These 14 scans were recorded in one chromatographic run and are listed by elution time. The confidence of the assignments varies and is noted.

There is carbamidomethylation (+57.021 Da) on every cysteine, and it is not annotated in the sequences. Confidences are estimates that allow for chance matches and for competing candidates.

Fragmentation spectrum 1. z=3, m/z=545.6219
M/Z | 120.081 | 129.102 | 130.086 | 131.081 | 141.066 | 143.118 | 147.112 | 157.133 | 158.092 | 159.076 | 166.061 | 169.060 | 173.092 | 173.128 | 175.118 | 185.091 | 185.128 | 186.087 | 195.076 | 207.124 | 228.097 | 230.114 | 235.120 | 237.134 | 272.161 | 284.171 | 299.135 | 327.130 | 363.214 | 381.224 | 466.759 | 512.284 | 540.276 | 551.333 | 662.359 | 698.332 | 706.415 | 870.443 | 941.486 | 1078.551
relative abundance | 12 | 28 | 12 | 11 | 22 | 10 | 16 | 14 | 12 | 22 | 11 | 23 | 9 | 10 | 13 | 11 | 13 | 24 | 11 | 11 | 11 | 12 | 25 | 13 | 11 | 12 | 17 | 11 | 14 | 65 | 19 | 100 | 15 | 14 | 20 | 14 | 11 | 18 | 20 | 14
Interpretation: ANSAIVHAGFDAVPHK at M+1 (99%)
Elemental formula: C73H112N22O21
Matched intensity: 42%
Cleavages seen: 8 of 15
Taxon: Pseudoramibacter alactolyticus
Annotation: 120.081: immonium F; 129.102: y1-H2O; 130.086: y1-NH3; 147.112: y1; 158.092: a2; 169.060: b2-NH3; 186.087: b2; 272.161: int(SAI); 284.171: y2; 327.130: b4-NH3; 363.214: y3-H2O; 381.224: y3; 551.333: y5; 870.443: y8; 941.486: y9; 1078.551: y10

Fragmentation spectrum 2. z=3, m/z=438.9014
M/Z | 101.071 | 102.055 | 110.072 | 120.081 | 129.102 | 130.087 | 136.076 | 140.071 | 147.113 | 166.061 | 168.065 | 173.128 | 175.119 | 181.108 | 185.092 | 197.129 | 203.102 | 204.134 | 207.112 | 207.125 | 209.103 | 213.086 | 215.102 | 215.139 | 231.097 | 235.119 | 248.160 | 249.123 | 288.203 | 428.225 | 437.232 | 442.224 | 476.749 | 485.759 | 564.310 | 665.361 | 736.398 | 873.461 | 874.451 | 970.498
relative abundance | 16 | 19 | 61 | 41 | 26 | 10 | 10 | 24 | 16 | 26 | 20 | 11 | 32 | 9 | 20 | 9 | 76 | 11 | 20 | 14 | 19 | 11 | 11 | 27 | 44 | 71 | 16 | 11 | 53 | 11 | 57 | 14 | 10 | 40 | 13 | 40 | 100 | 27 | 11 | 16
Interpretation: TEIPHATFEIR at M+1 (99%)
Elemental formula: C59H92N16O18
Matched intensity: 71%
Cleavages seen: 8 of 10
Taxon: Pseudoramibacter alactolyticus
Annotation: 102.055: immonium E; 110.072: immonium H; 120.081: immonium F; 175.119: y1; 181.108: int(HA-CO); 203.102: a2; 207.125: int(PH-CO); 209.103: int(HA); 213.086: b2-H2O; 231.097: b2; 235.119: int(PH); 249.123: int(TF); 288.203: y2; 428.225: y7-H2O²⁺; 437.232: y7²⁺; 476.749: y8-H2O²⁺; 485.759: y8²⁺; 564.310: y4; 665.361: y5; 736.398: y6; 873.461: y7

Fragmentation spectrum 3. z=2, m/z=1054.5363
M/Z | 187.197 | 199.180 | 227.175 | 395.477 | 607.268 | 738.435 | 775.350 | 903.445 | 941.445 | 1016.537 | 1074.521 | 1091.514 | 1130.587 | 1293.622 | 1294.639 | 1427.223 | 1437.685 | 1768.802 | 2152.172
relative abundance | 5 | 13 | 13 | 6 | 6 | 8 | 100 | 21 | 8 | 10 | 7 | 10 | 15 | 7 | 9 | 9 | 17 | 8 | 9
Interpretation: LLLNTDGSYNLKPACSNAR at M+1 (80%) / LLLN(deam)TDGSYNLKPACSNAR (10%)
Either deamidation, or the instrument picked a heavier isotope.
Taxon: Pseudoramibacter alactolyticus
Annotation for the leading candidate: 199.180: a2; 227.175: b2; 607.268: y5; 775.350: y7; 903.445: y8; 1016.537: y9; 1074.521: b10-NH3; 1130.587: y10; 1293.622: y11; 1437.685: y13

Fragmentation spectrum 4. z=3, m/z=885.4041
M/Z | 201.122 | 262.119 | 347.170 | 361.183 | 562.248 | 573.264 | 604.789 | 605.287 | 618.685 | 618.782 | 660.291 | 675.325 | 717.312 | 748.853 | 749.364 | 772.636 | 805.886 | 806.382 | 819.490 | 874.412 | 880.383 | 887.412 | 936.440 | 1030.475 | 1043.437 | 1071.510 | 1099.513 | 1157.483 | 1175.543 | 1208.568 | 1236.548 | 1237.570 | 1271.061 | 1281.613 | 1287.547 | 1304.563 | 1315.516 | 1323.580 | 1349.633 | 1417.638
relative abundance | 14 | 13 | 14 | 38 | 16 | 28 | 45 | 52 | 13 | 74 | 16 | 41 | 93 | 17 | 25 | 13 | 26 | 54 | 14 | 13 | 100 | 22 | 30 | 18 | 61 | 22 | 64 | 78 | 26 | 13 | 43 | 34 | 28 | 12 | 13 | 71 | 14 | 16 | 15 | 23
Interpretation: ISEYTGREYHLFNYYGSPDADR at M+1 (99%)
Elemental formula: C119H165N31O39
Matched intensity: 75%
Cleavages seen: 13 of 21
Taxon: Pseudoramibacter alactolyticus
Annotation: 201.122: b2; 262.119: int(FN); 361.183: y3; 573.264: y5; 618.782: b10²⁺; 660.291: y6; 675.325: b11²⁺; 717.312: y7; 748.853: b12²⁺; 805.886: b13²⁺; 806.382: b13²⁺ isotope; 880.383: y8; 887.412: b14²⁺; 936.440: b8; 1030.475: y17²⁺; 1043.437: y9; 1071.510: a9; 1099.513: b9; 1157.483: y10; 1208.568: a10; 1236.548: b10; 1287.547: y11-NH3; 1304.563: y11; 1349.633: b11; 1417.638: y12

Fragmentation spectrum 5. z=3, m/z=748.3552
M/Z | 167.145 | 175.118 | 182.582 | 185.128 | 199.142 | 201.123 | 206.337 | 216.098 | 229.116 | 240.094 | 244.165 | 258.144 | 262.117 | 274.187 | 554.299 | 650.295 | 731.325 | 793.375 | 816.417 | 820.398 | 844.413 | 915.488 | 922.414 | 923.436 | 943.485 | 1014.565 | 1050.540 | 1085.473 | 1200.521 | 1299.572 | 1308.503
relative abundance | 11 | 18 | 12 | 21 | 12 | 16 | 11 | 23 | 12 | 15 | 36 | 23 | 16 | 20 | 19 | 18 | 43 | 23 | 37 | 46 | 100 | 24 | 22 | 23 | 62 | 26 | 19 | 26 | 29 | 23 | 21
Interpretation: TVRDDSGLVVDYETEGDFPK at M+1 (90%)
Elemental formula: C97H148N24O37
Matched intensity: 61%
Cleavages seen: 9 of 19
Taxon: Pseudoramibacter alactolyticus
Annotation: 199.142: int(VV); 201.123: b2; 244.165: y2; 258.144: int(SGL); 650.295: y11²⁺; 731.325: b7; 793.375: y7; 816.417: a8; 844.413: b8; 915.488: a9; 922.414: y8; 943.485: b9; 1085.473: y9; 1200.521: y10; 1299.572: y11

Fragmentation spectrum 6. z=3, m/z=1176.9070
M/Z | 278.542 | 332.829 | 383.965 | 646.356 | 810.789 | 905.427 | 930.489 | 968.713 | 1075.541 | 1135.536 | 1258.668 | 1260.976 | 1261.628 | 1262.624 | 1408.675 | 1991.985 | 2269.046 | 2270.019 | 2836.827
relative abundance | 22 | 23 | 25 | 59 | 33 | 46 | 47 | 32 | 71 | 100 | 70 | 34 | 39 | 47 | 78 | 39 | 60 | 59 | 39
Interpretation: SLETKEEINTIPEGTTSCKFWGLGSDGTVGANK at M+2 (60%)
Annotation: 646.356: y7; 905.427: y10; 930.489: b8; 1075.541: y12; 1258.668: b11; 1261.628: y13; 1262.624: y13 isotope; 1408.675: y14; 2269.046: y22

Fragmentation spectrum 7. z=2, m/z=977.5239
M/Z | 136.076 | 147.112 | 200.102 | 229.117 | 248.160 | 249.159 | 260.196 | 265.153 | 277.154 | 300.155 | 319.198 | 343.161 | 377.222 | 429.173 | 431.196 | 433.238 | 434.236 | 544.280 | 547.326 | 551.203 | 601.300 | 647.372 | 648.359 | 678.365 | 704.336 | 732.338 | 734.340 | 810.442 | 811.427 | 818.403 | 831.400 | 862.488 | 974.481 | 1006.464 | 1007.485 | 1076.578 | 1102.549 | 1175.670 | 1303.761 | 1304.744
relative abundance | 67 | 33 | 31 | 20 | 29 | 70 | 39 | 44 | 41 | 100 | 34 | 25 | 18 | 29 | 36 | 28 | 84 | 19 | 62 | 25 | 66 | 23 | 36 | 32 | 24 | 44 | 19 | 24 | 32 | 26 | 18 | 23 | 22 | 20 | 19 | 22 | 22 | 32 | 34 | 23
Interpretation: YSGNEVKVEGEQFLIIK at M+1 (90%)
Elemental formula: C89H141N21O28
Matched intensity: 19%
Cleavages seen: 7 of 16
Taxon: Pseudoramibacter alactolyticus
Annotation: 136.076: immonium Y; 147.112: y1; 260.196: y2; 551.203: b5; 734.340: b13²⁺; 1076.578: y9; 1175.670: y10; 1303.761: y11

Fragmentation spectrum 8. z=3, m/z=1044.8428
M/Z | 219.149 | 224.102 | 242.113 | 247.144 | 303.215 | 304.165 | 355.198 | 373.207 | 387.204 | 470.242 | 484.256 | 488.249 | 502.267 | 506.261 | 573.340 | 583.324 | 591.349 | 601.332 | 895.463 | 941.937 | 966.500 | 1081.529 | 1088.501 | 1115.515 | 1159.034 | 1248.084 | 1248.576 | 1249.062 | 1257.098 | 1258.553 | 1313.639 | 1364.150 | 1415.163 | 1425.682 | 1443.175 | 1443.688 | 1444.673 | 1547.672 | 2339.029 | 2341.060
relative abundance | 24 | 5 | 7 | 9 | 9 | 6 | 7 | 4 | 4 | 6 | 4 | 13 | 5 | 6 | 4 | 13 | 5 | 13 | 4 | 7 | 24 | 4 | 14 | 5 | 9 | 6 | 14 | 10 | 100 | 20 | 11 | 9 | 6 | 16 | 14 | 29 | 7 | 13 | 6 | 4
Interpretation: FVGTTIPVSAFEGREDGTWDAGTAAYEKR at M+1 (90%)
Elemental formula: C139H207N37O46
Matched intensity: 75%
Cleavages seen: 13 of 28
Taxon: Pseudoramibacter alactolyticus
Annotation: 219.149: a2; 247.144: b2; 303.215: y2; 304.165: b3; 355.198: int(PVSA); 373.207: int(GTTI); 387.204: b4-H2O; 488.249: b5-H2O; 502.267: int(PVSAF); 506.261: b5; 601.332: b6-H2O; 895.463: y8; 941.937: y17²⁺; 966.500: y9; 1081.529: y10; 1115.515: y20²⁺; 1159.034: y21²⁺; 1248.084: y23-H2O²⁺; 1248.576: y23-NH3²⁺; 1257.098: y23²⁺; 1313.639: y24²⁺; 1364.150: y25²⁺; 1415.163: b27²⁺; 1425.682: y13; 1443.175: y27²⁺; 1443.688: y27²⁺ isotope

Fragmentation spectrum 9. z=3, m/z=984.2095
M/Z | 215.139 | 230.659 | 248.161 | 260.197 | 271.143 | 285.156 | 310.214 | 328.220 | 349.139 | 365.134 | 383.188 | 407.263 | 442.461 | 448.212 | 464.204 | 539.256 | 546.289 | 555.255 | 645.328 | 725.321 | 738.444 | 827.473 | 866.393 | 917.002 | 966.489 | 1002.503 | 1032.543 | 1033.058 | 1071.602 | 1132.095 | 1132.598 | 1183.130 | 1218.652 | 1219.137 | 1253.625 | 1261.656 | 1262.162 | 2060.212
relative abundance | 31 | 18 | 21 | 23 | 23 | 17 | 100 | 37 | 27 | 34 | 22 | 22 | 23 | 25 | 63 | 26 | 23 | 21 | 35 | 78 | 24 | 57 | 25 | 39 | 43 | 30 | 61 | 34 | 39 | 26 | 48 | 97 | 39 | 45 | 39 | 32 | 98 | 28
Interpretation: LTLVSATSITEGGAHDVILKDTNVQPIR at M+2 (85%)
Elemental formula: C128H218N36O43
Matched intensity: 34%
Cleavages seen: 7 of 27
Taxon: Pseudoramibacter alactolyticus
Annotation: 215.139: b2; 310.214: b3-H2O; 328.220: b3; 827.473: y7; 917.002: y17²⁺; 1132.095: y21²⁺; 1132.598: y21²⁺ isotope; 1218.652: b24²⁺; 1261.656: y24²⁺; 1262.162: y24²⁺ isotope

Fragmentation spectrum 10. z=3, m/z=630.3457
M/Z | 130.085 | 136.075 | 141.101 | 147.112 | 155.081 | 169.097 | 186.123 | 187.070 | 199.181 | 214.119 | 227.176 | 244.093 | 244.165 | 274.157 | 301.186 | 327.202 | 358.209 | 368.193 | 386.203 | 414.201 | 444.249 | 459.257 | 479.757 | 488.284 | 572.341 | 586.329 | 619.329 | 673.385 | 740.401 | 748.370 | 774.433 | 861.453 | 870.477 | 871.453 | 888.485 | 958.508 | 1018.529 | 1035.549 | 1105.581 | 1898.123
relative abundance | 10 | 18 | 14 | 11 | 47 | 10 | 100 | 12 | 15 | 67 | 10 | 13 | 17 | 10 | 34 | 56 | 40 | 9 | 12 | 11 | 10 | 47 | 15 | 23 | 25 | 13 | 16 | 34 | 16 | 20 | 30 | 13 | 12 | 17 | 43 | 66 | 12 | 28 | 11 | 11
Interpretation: NVLLGGEGLFNTTLTGPGK at M+1 (99%)
Elemental formula: C84H138N22O27
Matched intensity: 69%
Cleavages seen: 12 of 18
Taxon: Pseudoramibacter alactolyticus
Annotation: 130.085: y1-NH3; 147.112: y1; 155.081: int(GP); 186.123: a2; 187.070: int(GE); 199.181: int(LL-CO); 214.119: b2; 227.176: int(LL); 244.093: int(GGE); 301.186: y3; 327.202: b3; 358.209: y4; 459.257: y5; 572.341: y6; 673.385: y7; 740.401: b8; 774.433: y8; 870.477: y9-H2O; 871.453: y9-NH3; 888.485: y9; 1018.529: y10-NH3; 1035.549: y10

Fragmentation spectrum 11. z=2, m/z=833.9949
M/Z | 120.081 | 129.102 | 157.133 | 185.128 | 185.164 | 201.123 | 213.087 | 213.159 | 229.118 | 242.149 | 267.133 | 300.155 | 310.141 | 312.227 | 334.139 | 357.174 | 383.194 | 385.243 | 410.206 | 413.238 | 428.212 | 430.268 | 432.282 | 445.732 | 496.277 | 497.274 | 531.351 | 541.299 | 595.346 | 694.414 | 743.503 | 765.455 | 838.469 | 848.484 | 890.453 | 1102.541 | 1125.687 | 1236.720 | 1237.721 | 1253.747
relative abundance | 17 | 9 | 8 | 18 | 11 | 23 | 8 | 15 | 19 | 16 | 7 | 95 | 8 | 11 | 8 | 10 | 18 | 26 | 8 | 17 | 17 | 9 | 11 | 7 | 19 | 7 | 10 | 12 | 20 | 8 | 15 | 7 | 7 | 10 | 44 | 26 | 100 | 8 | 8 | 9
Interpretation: LADLQPDAVIVVATIK at M+1 (90%)
Elemental formula: C76H132N18O23
Matched intensity: 75%
Cleavages seen: 7 of 15
Taxon: Pseudoramibacter alactolyticus
Annotation: 129.102: y1-H2O; 157.133: a2; 185.128: b2; 185.164: int(VI-CO); 201.123: int(DL-CO); 213.087: int(PD); 213.159: int(VI); 229.118: int(DL); 242.149: int(LQ); 300.155: b3; 312.227: int(VIV); 357.174: int(DLQ); 383.194: int(PDAV); 385.243: a4; 413.238: b4; 428.212: int(ADLQ); 432.282: y4; 496.277: int(PDAVI); 531.351: y5; 541.299: b5; 595.346: int(PDAVIV); 743.503: y7; 1125.687: y11; 1236.720: y12-NH3; 1237.721: y12-NH3 isotope; 1253.747: y12

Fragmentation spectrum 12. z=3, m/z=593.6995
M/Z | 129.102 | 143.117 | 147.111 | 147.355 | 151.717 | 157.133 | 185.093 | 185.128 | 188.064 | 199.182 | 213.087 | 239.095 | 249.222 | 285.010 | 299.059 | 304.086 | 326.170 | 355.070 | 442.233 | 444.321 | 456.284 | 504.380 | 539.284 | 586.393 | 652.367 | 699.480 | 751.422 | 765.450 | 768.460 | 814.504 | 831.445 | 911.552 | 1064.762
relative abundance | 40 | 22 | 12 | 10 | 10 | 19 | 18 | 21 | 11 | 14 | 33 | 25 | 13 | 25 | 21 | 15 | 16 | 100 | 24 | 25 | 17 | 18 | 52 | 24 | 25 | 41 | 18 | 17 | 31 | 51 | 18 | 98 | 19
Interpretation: LAKDLLNVPDLAAAILK at M+1 (99%)
Elemental formula: C82H144N20O23
Matched intensity: 51%
Cleavages seen: 8 of 16
Taxon: Pseudoramibacter alactolyticus
Annotation: 129.102: y1-H2O; 147.111: y1; 157.133: a2; 185.128: b2; 326.170: int(PDL); 444.321: y4; 456.284: y9²⁺; 539.284: int(PDLAAA); 586.393: y6; 699.480: y7; 751.422: b7-NH3; 768.460: b7; 814.504: y8; 911.552: y9

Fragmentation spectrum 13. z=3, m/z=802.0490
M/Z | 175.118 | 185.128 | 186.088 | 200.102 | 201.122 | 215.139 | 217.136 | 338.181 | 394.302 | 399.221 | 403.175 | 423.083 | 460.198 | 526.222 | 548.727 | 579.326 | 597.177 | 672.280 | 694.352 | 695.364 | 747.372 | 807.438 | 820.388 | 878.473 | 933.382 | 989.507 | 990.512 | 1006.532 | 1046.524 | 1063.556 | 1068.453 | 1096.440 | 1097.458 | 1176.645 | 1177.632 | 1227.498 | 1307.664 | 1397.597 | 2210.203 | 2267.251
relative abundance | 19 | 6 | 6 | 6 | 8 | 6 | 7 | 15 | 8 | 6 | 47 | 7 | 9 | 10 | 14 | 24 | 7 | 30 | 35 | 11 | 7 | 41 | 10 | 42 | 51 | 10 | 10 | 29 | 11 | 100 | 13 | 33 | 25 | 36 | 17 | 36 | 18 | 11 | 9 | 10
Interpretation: RMN(deam)GPDFNYMLGQAIDQIYR at M+1 (90%)
Elemental formula: C105H159N29O32S2
Matched intensity: 81%
Cleavages seen: 14 of 19
Taxon: Pseudoramibacter alactolyticus
Annotation: 175.118: y1; 185.128: int(AI); 186.088: int(GQ); 200.102: int(QA); 338.181: y2; 403.175: b3; 460.198: b4; 548.727: b9²⁺; 579.326: y4; 672.280: b6; 694.352: y5; 807.438: y6; 878.473: y7; 933.382: b8; 989.507: y8-NH3; 990.512: y8-NH3 isotope; 1006.532: y8; 1046.524: y9-NH3; 1063.556: y9; 1068.453: a9; 1096.440: b9; 1176.645: y10; 1227.498: b10; 1307.664: y11; 1397.597: b12

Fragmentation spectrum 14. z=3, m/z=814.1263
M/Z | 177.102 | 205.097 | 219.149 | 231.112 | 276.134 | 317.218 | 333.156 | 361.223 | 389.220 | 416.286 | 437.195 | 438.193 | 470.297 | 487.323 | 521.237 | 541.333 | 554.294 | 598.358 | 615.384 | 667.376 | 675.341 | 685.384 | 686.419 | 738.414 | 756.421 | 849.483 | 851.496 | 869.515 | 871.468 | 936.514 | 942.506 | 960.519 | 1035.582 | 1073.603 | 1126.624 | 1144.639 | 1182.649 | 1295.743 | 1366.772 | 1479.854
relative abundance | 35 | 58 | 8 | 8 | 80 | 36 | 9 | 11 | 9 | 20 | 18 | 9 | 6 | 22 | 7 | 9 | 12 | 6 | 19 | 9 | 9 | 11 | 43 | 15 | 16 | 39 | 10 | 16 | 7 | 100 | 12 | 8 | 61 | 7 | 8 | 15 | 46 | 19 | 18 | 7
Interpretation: GFAIGSAALTALALFVSYAQAVGLK at M+1 (99%)
Elemental formula: C115H183N27O31
Matched intensity: 82%
Cleavages seen: 16 of 24
Taxon: Pseudoramibacter alactolyticus
Annotation: 177.102: a2; 205.097: b2; 276.134: b3; 317.218: y3; 361.223: a4; 389.220: b4; 416.286: y4; 470.297: y5-NH3; 487.323: y5; 598.358: y6-NH3; 615.384: y6; 675.341: b8; 686.419: y7; 849.483: y8; 871.468: b10-H2O; 936.514: y9; 942.506: b11-H2O; 960.519: b11; 1035.582: y10; 1073.603: b12; 1126.624: b13-H2O; 1144.639: b13; 1182.649: y11; 1295.743: y12; 1366.772: y13; 1479.854: y14

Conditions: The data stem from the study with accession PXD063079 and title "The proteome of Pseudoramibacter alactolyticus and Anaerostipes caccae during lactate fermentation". The study's record names Anaerostipes caccae and Pseudoramibacter alactolyticus. The sample was digested using trypsin. The measurements used Q Exactive as the mass spectrometer and HCD for fragmentation.